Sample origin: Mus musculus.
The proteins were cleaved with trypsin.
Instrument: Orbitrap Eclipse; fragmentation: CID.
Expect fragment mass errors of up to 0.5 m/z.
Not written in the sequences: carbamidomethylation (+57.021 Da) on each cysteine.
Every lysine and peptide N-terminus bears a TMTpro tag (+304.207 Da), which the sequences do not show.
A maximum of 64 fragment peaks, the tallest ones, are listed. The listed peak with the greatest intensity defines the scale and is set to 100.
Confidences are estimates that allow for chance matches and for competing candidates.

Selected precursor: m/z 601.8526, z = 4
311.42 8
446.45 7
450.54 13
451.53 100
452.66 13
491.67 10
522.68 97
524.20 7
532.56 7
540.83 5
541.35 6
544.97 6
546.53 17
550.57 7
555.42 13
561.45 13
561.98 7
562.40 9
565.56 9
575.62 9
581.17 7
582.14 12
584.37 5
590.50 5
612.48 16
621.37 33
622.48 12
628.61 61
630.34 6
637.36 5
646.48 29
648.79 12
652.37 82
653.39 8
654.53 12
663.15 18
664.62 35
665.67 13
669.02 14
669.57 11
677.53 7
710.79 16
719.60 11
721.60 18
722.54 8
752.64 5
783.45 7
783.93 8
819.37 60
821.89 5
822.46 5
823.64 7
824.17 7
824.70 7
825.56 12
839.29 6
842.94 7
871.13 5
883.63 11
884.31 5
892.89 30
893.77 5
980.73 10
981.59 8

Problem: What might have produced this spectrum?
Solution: {"FLVGPYQNTIGAAFVAK": "near certain, 99%"}

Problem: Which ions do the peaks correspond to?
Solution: 311.42 (y3++), 451.53 (y1), 452.66 (y1 iso1), 522.68 (y2), 565.56 (b2), 612.48 (b8++), 621.37 (y3), 622.48 (y3 iso1), 648.79 (y10++), 663.15 (b9++), 664.62 (b3), 665.67 (b3 iso1), 710.79 (b10-H2O++), 719.60 (b10++), 721.60 (b4), 722.54 (b4 iso1), 819.37 (b13++), 871.13 (y14++), 883.63 (b14-H2O++), 892.89 (b14++)

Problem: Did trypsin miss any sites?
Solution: No.

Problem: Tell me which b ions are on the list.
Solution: b2, b3, b4, b8, b9, b10, b13 and b14.